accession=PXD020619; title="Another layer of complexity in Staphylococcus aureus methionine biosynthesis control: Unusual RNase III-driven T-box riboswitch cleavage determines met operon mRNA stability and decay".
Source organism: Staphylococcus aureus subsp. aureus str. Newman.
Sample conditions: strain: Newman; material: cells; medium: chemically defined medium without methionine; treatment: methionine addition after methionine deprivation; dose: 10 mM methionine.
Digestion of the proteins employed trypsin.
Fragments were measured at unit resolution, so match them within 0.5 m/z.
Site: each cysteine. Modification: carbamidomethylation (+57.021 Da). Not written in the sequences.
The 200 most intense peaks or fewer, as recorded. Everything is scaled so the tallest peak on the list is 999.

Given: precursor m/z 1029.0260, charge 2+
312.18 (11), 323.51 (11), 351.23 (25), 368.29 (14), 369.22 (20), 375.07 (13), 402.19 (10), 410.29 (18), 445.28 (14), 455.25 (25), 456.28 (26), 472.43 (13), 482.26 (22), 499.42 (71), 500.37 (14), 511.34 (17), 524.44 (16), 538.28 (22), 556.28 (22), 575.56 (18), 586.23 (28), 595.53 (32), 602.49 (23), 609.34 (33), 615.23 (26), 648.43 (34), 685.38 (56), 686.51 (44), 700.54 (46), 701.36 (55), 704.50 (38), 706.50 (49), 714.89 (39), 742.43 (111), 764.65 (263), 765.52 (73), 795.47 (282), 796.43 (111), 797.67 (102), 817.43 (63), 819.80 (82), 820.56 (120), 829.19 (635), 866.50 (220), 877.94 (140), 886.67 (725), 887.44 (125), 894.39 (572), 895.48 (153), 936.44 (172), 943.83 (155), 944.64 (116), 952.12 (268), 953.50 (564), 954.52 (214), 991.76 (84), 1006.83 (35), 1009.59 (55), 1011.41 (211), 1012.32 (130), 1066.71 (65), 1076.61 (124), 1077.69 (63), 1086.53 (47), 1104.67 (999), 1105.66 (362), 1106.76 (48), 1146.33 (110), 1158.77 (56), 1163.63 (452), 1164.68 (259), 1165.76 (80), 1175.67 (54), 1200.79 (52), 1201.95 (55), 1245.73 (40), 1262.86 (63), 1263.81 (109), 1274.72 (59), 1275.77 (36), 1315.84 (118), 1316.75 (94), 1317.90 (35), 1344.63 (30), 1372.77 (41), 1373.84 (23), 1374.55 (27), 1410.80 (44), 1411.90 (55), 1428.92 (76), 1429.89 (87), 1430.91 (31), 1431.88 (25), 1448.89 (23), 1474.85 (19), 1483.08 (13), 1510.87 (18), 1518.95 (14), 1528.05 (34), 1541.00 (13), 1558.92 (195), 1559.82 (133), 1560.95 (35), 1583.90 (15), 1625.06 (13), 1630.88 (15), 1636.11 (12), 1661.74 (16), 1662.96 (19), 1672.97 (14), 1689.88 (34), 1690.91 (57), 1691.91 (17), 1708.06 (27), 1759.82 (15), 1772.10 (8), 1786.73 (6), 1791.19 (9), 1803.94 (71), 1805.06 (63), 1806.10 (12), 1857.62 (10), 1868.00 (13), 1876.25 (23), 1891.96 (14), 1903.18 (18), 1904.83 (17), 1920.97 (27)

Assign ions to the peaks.
y3-17 = 351.23, y3 = 368.29, y4-17 = 482.26, y4 = 499.42, y4 isotope = 500.37, y6 = 685.38, y7 = 742.43, y14^2 = 764.65, b7 = 795.47, b7 isotope = 796.43, y15^2 = 829.19, a8 = 866.50, y16^2 = 886.67, b8 = 894.39, b8 isotope = 895.48, y9-17 = 936.44, b18^2 = 952.12, y9 = 953.50, y9 isotope = 954.52, y18-18^2 or b9 = 991.76, y10 = 1066.71, b10 = 1104.67, b10 isotope = 1105.66, y11 = 1163.63, y11 isotope = 1164.68, y12-17 = 1245.73, y12 = 1262.86, b12 = 1315.84, b12 isotope = 1316.75, b13 = 1372.77, b13 isotope = 1373.84, y13-18 = 1410.80, y13 = 1428.92, b14 = 1429.89, b14 isotope = 1430.91, y14 = 1528.05, b15 = 1558.92, b15 isotope = 1559.82, b16 = 1689.88, b17 = 1803.94, b17 isotope = 1805.06

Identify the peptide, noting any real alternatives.
GLDDEVR(+10)VPLPNGGEMNVK(+8)
Confidence: very strong

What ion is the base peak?
Peak at m/z 1104.67, assigned b10: the first 10 residues (GLDDEVRVPL), charge 1+.

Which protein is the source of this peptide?
Transcription elongation factor GreA (greA, A6QHF1), residues 135 to 153.

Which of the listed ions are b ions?
b7, b8, b10, b12, b13, b14, b15, b16, b17 and b18.

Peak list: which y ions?
y3, y4, y6, y7, y9, y10, y11, y12, y13, y14, y15 and y16.